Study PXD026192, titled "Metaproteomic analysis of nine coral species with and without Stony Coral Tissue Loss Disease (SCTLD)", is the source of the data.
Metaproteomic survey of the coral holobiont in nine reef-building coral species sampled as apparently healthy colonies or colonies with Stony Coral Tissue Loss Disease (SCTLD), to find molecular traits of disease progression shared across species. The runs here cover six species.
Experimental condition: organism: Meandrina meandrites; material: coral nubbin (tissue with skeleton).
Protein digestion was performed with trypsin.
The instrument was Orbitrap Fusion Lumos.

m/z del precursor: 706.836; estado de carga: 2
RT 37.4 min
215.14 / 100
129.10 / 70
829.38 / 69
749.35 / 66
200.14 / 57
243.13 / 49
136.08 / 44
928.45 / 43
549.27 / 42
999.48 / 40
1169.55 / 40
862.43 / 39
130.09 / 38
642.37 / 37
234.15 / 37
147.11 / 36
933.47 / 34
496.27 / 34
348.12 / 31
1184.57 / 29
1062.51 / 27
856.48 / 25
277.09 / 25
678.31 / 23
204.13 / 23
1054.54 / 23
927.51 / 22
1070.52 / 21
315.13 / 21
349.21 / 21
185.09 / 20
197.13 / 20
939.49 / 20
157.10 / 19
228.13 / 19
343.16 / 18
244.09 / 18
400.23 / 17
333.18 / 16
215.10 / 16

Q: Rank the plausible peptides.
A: VDQAAVGFEYEGK
ID confidence: secure, 99%

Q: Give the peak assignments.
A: y1-H2O at 129.10, y1-NH3 at 130.09, immonium Y at 136.08, y1 at 147.11, y2 at 204.13, b2 at 215.10, internal-AVG at 228.13, internal-DQA at 315.13, y3 at 333.18, b3 at 343.16, y7 at 829.38, y8 at 928.45, y9 at 999.48, y10 at 1070.52

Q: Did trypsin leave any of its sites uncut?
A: Missed cleavages: none.

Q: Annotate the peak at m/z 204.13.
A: m/z 204.13: y2, the last 2 residues (GK), charge 1+.

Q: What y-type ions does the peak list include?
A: y1, y2, y3, y7, y8, y9 and y10.